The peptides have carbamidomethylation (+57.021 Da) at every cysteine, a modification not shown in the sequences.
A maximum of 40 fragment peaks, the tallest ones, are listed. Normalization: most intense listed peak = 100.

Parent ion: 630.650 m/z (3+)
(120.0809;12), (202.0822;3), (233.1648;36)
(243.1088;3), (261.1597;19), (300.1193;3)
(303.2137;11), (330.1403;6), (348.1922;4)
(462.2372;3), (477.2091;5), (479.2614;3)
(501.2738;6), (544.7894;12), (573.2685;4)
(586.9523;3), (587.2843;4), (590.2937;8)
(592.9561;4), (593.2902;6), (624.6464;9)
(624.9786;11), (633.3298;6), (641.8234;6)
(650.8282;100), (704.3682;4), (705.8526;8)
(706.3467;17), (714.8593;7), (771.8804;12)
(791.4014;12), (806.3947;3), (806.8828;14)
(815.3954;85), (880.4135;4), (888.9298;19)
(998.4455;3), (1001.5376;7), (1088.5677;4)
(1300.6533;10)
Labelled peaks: [(120.08, "Imm-F"), (202.08, "internal-SN"), (233.16, "a2+"), (243.11, "internal-NQ"), (261.16, "b2+"), (300.12, "internal-PDS"), (303.21, "y2+"), (330.14, "internal-SNQ"), (348.19, "b3+"), (462.24, "b4+"), (477.21, "internal-FSNQ"), (501.27, "y9++"), (544.79, "y10++"), (573.27, "b5-NH3+"), (590.29, "b5+"), (592.96, "y16+++"), (593.29, "y16+++ M+1"), (624.65, "parent-H2O+++"), (624.98, "parent-NH3+++"), (633.33, "y5+"), (641.82, "y12-H2O++"), (650.83, "y12++"), (704.37, "y6+"), (705.85, "y13-H2O++"), (706.35, "y13-NH3++"), (714.86, "y13++"), (771.88, "y14++"), (791.40, "y7+"), (806.39, "y15-H2O++"), (806.88, "y15-NH3++"), (815.40, "y15++"), (880.41, "y16-NH3++"), (888.93, "y16++"), (1001.54, "y9+"), (1088.57, "y10+"), (1300.65, "y12+")]
Matches:
  IFSNQPDSPISASQDKR (very strong)
Elemental formula: C80H128N24O29 | Neutral mass: 1888.928 Da

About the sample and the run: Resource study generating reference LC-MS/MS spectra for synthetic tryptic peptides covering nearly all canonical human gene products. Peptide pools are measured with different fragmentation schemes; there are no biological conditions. Tandem mass spectra were obtained by HCD. The peptides are synthetic standards.